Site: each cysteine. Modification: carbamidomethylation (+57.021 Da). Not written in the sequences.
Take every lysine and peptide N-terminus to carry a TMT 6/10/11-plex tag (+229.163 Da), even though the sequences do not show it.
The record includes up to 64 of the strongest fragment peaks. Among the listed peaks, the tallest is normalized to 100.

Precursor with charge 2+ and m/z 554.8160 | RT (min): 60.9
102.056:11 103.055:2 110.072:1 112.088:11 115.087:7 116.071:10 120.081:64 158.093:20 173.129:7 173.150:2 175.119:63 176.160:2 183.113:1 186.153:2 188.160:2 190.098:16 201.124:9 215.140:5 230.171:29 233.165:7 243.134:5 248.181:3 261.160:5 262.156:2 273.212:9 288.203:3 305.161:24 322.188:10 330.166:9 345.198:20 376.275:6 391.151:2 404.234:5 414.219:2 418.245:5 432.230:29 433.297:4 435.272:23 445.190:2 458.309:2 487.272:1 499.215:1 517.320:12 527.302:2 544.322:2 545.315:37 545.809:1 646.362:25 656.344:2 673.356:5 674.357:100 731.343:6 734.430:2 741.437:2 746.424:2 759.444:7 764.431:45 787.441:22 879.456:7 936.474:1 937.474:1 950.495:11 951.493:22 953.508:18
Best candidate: DSLELFR
Est. probability: 99%
Mods: only the fixed ones | Formula: C47[13C]4H82N11[15N]O15 | Theoretical neutral mass: 1107.6127 Da | Mass error: +4.3 ppm | Protein match: 26S proteasome non-ATPase regulatory subunit 5 (Psmd5, Q8BJY1) | Location: 394-400 | Species: Mus musculus | Measured neutral mass: 1107.617 Da
Peak annotations:
ion	m/z
y1+	175.119
y2+	322.188
y3+	435.272
y6+	764.431
b1+	345.198
b2+	432.230
b3+	545.315
b4+	674.357
b5+	787.441
y1-NH3+	158.093
y2-NH3+	305.161
y3-NH3+	418.245
y6-H2O+	746.424
b2-H2O+	414.219
b3-H2O+	527.302
b4-H2O+	656.344
a2+	404.234
a3+	517.320
a4+	646.362
a5+	759.444
p-H2O++	545.809
int SL-CO	173.129
int SL-H2O	183.113
int SL	201.124
int LE-CO	215.140
int LF-CO	233.165
int LE	243.134
int LF	261.160
int SLE	330.166
E immonium	102.056
R-NH3 immonium	112.088
F immonium	120.081
tag ion	230.171

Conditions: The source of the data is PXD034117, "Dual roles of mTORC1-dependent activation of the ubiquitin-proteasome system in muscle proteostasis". In terms of species, the sample is from Mus musculus. The sample: material: skeletal muscle. The peptides come from proteins digested with trypsin. The spectra were recorded on Q Exactive HF.